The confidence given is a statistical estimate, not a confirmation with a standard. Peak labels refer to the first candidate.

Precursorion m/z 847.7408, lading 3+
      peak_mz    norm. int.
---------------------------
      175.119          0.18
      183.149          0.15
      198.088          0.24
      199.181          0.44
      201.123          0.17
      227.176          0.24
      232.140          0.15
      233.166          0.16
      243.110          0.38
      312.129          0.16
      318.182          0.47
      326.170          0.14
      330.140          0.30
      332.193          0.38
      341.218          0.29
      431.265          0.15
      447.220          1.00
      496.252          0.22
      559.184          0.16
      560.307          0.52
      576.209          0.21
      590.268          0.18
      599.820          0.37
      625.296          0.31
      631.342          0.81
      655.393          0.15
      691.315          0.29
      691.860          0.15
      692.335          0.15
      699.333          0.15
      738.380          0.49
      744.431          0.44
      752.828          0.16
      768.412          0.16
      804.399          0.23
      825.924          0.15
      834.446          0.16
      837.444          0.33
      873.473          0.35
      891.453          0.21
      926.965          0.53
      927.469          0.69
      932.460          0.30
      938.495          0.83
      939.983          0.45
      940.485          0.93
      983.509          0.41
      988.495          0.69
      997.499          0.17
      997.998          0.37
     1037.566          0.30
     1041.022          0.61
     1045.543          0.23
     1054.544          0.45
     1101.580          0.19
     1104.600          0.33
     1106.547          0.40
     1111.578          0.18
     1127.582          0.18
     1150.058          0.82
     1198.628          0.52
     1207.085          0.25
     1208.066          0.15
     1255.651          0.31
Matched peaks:
y1 175.12
b2 243.11
b3-H2O 312.13
b3 330.14
y4 496.25
b5-NH3 559.18
b5 576.21
y5 625.30
y6 738.38
b13(2+) 752.83
y13(2+) 768.41
y14(2+) 825.92
y7 837.44
y15(2+) 891.45
y16(2+) 926.97
y16(2+) M+1 927.47
y8 938.50
y17(2+) 983.51
y9 1037.57
y18(2+) 1041.02
y19(2+) 1106.55
y20(2+) 1150.06
y21(2+) 1207.09
Ranked matches:
1) (+57.02)-ANSMDIAMDRDNLVTVIESAYR, probability 70%
2) another sequence or form, probability 30%
Precursor neutral mass: 2540.201 Da

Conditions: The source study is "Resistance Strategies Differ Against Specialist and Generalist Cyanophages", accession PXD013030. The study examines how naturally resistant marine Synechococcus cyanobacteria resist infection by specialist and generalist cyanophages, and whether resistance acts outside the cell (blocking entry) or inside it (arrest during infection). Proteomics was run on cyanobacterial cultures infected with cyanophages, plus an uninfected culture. Cleaved with trypsin. MS instrument: Q Exactive | fragmentation: HCD.